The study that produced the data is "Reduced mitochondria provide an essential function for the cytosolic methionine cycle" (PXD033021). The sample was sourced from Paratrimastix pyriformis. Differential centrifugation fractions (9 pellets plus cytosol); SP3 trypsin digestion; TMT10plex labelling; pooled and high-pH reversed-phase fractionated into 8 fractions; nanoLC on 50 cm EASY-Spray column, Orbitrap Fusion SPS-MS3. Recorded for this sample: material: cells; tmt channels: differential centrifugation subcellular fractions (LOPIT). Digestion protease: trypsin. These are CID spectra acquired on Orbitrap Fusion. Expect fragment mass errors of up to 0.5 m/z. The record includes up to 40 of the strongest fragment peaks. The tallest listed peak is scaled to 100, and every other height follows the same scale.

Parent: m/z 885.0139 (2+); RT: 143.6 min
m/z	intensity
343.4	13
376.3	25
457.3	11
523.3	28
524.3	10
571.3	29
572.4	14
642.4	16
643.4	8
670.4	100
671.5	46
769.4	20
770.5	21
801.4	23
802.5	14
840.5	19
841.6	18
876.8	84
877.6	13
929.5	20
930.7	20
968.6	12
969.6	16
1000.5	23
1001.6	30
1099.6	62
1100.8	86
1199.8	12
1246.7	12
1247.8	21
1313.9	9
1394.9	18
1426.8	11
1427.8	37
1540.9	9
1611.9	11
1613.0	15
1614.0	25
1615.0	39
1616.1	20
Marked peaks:
376.3 y1 +K[+229.1629]
523.3 y2 +F
769.4 y4 +VF
840.5 y5 +A
968.6 y6 +Q
1099.6 y7 +M
1426.8 y10 +NNV
343.4 b1 +[+229.1629]-I
457.3 b2 +N
571.3 b3 +N
801.4 b5 +VM
929.5 b6 +Q
1000.5 b7 +A
1246.7 b9 +VF
642.4 a4
670.4 y3 or b4
876.8 precursor-17^2
524.3 y2 13C
572.4 b3 13C
802.5 b5 13C
Putative peptide: [+229.1629]-INNVMQAVFFK[+229.1629]
Confidence: 0.99
Mods: a TMT 6/10/11-plex tag on the N-terminus and a TMT 6/10/11-plex tag on K11; Elemental formula: C77[13C]8H135N17[15N]2O19S; Mass error: +1.2 ppm; Backbone bonds with an ion: 9 of 10; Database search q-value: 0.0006; Protein match: Pyruvate:ferredoxin oxidoreductase (PAPYR_12211, A0ABQ8U3W5); Position in protein: 1274-1284; Measured neutral mass: 1768.013 Da; Residues the ladder does not order: V8-F9